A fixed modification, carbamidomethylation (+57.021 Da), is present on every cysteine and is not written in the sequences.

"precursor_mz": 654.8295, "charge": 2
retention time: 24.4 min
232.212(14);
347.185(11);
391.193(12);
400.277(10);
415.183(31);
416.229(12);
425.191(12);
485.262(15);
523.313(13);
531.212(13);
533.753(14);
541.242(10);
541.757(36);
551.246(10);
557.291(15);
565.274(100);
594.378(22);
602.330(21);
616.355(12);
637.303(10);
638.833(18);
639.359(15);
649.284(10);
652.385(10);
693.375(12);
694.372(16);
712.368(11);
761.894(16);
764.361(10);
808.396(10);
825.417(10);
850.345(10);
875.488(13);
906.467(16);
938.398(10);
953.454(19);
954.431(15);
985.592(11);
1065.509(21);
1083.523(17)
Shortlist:
1. LIEEMKSEAMK	very strong
Formula: C55H97N13O19S2; Mass error: -1.6 ppm; Share of listed intensity explained: 31%; Bond coverage: 6 of 10; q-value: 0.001; Neutral mass: 1307.644 Da; Order taken from the database: E8-K11
Identified fragments: y6++ at 347.185, b7++ at 416.229, b4+ at 485.262, y9++ at 541.757, y5+ at 565.274, y6+ at 693.375, y8+ at 953.454

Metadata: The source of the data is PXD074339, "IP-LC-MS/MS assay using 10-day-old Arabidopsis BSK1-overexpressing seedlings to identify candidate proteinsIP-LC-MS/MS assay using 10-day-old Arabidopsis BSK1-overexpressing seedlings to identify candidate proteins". The sample derives from Arabidopsis thaliana. Seedling proteins extracted in sucrose/Tris buffer, anti-GFP magnetic bead immunoprecipitation, DTT reduction, iodoacetamide alkylation, trypsin digestion; Easy-nLC 1200 coupled to timsTOF Pro LC-MS/MS. Recorded for this sample: material: seedlings; time: 10 days; extract: anti-GFP immunoprecipitation. The protease here was trypsin. Instrument: timsTOF Pro (fragmentation by CID).